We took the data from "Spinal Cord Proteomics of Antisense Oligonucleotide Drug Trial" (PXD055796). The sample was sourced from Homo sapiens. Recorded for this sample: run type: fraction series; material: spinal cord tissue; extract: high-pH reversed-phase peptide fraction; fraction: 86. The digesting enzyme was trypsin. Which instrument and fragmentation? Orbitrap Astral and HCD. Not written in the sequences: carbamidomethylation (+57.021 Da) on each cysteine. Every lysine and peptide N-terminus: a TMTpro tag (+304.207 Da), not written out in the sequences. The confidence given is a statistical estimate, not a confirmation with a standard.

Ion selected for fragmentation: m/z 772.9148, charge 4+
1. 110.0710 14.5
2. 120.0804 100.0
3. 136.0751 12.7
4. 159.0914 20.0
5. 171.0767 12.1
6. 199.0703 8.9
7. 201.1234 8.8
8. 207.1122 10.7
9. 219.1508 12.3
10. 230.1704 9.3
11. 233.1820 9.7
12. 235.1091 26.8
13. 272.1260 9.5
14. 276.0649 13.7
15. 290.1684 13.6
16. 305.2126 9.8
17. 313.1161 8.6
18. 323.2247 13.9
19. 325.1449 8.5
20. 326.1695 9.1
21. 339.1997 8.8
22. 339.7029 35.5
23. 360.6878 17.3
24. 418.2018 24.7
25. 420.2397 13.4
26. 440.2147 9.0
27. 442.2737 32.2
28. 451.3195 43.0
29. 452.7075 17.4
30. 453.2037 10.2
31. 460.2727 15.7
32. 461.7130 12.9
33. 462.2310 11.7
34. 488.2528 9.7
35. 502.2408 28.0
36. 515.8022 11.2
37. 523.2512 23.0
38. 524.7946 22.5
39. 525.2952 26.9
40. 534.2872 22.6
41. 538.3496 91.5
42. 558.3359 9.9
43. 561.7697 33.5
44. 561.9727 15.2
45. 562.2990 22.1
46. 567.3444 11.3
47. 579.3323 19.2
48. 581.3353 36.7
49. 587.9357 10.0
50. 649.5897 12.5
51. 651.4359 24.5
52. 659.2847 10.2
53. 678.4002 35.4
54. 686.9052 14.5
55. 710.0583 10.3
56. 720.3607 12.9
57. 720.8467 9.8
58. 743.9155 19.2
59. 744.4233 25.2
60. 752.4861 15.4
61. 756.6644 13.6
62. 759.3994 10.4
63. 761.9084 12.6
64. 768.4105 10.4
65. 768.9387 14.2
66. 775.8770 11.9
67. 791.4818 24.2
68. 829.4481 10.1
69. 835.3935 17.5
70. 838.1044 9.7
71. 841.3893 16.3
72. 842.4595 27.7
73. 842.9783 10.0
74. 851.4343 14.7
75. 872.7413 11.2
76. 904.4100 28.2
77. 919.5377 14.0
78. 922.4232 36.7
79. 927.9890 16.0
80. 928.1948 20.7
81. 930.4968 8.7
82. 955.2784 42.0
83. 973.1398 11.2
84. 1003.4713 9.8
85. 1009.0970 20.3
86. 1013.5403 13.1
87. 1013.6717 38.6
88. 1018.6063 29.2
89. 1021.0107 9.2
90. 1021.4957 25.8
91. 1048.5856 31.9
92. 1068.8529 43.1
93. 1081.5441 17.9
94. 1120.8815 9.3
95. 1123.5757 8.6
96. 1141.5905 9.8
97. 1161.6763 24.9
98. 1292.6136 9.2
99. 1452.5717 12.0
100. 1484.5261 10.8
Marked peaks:
| m/z | ion |
|---|---|
| 451.3195 | y1 +K |
| 538.3496 | y2 +S |
| 651.4359 | y3 +L |
| 752.4861 | y4 +T |
| 1141.5905 | y8 |
| 442.2737 | b1 +H |
| 579.3323 | b2 +H |
| 290.1684 | b2 2+ |
| 678.4002 | b3 +V |
| 339.7029 | b3 2+ |
| 791.4818 | b4 +I |
| 919.5377 | b5 +Q |
| 460.2727 | b5 2+ |
| 1048.5856 | b6 +E |
| 524.7946 | b6 2+ |
| 1161.6763 | b7 +L |
| 581.3353 | b7 2+ |
| 420.2397 | b8 3+ +P |
| 743.9155 | b10 2+ +LD |
| 534.2872 | b11 3+ +N |
| 1123.5757 | y8-H2O |
| 562.2990 | y8-H2O 2+ |
| 842.4595 | b12-H2O 2+ |
| 768.4105 | parent-H2O 4+ |
| 326.1695 | internal-PLD |
| 440.2147 | internal-PLDN |
| 462.2310 | internal-NTFV |
| 110.0710 | imm. H |
| 120.0804 | imm. F |
| 305.2126 | tag ion |
| 525.2952 | b6 2+ isotope |
| 744.4233 | b10 2+ isotope |
Peptide call: HHVIQELPLDNTFVGGCDTLSK
Confidence in the match: 0.99
Competing matches: none
Error: -0.2 ppm
Share of listed intensity explained: 44%